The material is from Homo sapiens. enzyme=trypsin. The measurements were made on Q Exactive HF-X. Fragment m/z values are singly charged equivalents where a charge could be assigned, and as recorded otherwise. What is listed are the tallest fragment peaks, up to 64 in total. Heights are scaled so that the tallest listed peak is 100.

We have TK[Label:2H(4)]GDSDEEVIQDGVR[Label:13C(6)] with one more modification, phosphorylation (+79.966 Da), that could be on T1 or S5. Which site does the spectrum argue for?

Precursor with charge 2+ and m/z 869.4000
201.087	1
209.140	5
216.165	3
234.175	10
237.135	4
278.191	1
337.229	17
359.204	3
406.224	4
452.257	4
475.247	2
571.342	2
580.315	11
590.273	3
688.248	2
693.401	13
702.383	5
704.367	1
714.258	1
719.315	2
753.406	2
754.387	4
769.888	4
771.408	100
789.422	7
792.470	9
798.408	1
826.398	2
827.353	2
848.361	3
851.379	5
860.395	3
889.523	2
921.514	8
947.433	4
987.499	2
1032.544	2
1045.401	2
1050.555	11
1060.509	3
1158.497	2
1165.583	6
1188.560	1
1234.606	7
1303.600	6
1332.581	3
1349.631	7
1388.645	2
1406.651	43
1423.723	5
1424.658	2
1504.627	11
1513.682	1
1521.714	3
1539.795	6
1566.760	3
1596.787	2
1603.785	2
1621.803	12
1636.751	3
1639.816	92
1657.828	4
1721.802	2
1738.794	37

The modification must be on S5, not on T1, to fit b2 at 234.175, b4 at 406.224 and y13 at 1504.627. The site turns out to be S5: TK[Label:2H(4)]GDS[Phospho]DEEVIQDGVR[Label:13C(6)].

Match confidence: 0.99
Peak identities:
* 337.23 = y3 +GVR[Label:13C(6)]
* 452.26 = y4 +D
* 580.32 = y5 +Q
* 693.40 = y6 +I
* 792.47 = y7 +V
* 921.51 = y8 +E
* 1050.56 = y9 +E
* 1165.58 = y10 +D
* 1332.58 = y11 +S[Phospho]
* 1504.63 = y13 +GD
* 1636.75 = y14 +K[Label:2H(4)]
* 234.18 = b2 +TK[Label:2H(4)]
* 406.22 = b4 +GD
* 688.25 = b6 +S[Phospho]D
* 1045.40 = b9 +EEV
* 1158.50 = b10 +I
* 1032.54 = y9-18
* 1234.61 = y11-98
* 1349.63 = y12-98
* 1406.65 = y13-98
* 769.89 = y14-98^2
* 216.17 = b2-18
* 475.25 = b5-98
* 590.27 = b6-98
* 719.32 = b7-98
* 848.36 = b8-98
* 947.43 = b9-98
* 1060.51 = b10-98
* 1188.56 = b11-98
* 1303.60 = b12-98
* 860.40 = parent-18^2